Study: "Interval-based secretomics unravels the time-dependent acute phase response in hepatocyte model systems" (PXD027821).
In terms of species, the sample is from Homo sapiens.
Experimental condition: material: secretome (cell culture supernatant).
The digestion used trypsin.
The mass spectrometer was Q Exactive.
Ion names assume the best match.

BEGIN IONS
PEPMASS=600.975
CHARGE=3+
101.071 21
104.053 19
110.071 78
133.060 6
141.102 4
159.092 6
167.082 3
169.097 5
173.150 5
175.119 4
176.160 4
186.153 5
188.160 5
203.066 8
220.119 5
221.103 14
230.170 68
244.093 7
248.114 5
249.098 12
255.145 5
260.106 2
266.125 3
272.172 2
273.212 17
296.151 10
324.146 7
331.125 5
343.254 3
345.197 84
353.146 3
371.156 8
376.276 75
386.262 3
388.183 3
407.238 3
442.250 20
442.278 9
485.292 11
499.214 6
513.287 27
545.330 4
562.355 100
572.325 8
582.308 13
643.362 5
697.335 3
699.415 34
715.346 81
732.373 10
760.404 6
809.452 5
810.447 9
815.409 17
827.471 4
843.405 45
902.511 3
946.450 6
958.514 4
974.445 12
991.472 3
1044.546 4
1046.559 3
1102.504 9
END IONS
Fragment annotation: {"376.276": "y_1 +K(+229.16)", "562.355": "y_2 +W", "699.415": "y_3 +H", "827.471": "y_4 +Q", "958.514": "y_5 +M", "345.197": "b_1 +(+229.16)-D", "442.250": "b_2 +P", "513.287": "b_3 +A", "715.346": "b_5 +SD", "843.405": "b_6 +Q", "974.445": "b_7 +M", "1102.504": "b_8 +Q", "545.330": "y_2-NH3", "810.447": "y_4-NH3", "582.308": "b_4-H2O", "697.335": "b_5-H2O", "485.292": "a_3", "815.409": "a_6", "946.450": "a_7", "141.102": "int PA-CO", "169.097": "int PA", "203.066": "int SD", "244.093": "int DQ", "260.106": "int QM", "266.125": "int QH", "296.151": "int HW-CO", "324.146": "int HW", "331.125": "int SDQ", "371.156": "int PASD", "499.214": "int PASDQ", "101.071": "immonium Q", "104.053": "immonium M", "110.071": "immonium H", "159.092": "immonium W", "230.170": "whole tag"}
Match: (+229.16)-DPASDQMQHWK(+229.16) (0.99)
PTMs: a TMT 6/10/11-plex tag on the N-terminus and a TMT 6/10/11-plex tag on K11
Matched intensity: 83%
Cleavages seen: 9 of 10
Protein's organism: Homo sapiens
Neutral mass: 1799.903 Da
Order not shown by the fragments: S4-D5